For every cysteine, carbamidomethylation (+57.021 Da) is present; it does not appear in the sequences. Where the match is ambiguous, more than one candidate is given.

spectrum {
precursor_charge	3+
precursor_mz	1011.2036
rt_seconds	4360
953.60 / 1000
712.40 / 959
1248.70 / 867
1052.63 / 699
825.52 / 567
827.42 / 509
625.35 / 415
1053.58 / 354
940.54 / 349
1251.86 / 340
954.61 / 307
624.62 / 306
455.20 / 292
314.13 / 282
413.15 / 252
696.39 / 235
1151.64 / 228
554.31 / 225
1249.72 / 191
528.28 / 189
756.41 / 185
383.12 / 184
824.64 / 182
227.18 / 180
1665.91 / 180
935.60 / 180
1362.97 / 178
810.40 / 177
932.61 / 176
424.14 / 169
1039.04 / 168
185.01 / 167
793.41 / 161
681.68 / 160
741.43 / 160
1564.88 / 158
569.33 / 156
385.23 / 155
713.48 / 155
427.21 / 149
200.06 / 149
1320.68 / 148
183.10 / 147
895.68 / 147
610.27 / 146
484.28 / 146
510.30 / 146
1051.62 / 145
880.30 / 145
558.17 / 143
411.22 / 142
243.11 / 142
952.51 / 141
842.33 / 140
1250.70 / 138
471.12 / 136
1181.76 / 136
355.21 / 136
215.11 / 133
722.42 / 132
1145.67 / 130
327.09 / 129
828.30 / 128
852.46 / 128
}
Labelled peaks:
ion	m/z
y1 +R(+10.01)	185.01
y3 +AA	327.09
y4 +Q	455.20
y5 +V	554.31
y6 +A	625.35
y7 +S	712.40
y8 +L	825.52
y9 +Q	953.60
y10 +V	1052.63
y11 +V	1151.64
y12 +P	1248.70
y15 +SDN	1564.88
y16 +T	1665.91
b2 +AQ	200.06
b3 +N	314.13
b4 +V	413.15
b7 +TLE	756.41
b8 +A	827.42
b9 +I	940.54
b11 +LQ	1181.76
y9-H2O	935.60
y16-H2O++	824.64
b2-NH3	183.10
b6-NH3	610.27
b8-NH3	810.40
a4	385.23
y7 isotope	713.48
b8 isotope	828.30
y9 isotope	954.61
y12 isotope	1249.72
ID: AQNVTLEAILQNATSDNPVVQLSAVQAAR(+10.01) [99%]
PTMs: a heavy SILAC label on R29; Formula: C122[13C]6H217N35[15N]4O45; Precursor error: -2.8 ppm; Intensity explained: 62%; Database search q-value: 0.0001; From protein: Importin subunit alpha-4 (KPNA3, O00505); Species: Homo sapiens

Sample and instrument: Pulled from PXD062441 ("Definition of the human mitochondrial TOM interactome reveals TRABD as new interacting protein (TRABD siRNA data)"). The sample was prepared from Homo sapiens. Recorded for this sample: strain: HEK293 Flp-In T-REx; material: whole cell lysate; medium: SILAC DMEM high glucose with 10% dialyzed FBS; time: 72 h after siRNA transfection; silac mix: TRABD siRNA versus non-targeting siRNA. Proteins were cut into peptides with trypsin. Run on Orbitrap Ascend, fragmented with HCD. The fragment scans are low resolution (about ±0.5 m/z).